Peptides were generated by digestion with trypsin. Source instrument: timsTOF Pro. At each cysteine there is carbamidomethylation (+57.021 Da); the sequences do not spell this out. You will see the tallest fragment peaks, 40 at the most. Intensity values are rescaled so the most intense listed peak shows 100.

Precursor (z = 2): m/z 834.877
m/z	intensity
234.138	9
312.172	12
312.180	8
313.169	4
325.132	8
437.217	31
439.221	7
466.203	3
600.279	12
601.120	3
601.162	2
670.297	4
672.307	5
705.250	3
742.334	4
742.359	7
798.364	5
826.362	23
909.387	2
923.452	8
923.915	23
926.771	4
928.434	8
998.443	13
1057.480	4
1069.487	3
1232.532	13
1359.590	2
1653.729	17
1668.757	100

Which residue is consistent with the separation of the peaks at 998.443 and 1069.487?
Observed difference: 71.044. Matching residue: alanine (A). Residue mass: 71.037.

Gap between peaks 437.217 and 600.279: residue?
Spacing 163.062 -> tyrosine (Y), residue mass 163.063.

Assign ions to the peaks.
parent 1668.757, b4 437.217, parent-NH3(2+) 826.362, y8 998.443, y10 1232.532, b5 600.279, y2 312.180, b7 742.359, y6 798.364, y5 670.297, y9 1069.487, y7-H2O 909.387

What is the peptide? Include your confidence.
HGELYAAEQGWDHR (99%)

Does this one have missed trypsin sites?
There are none.

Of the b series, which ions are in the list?
b4, b5 and b7.

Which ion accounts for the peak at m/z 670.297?
The ion y5 accounts for m/z 670.297: the last 5 residues (GWDHR), charge 1+.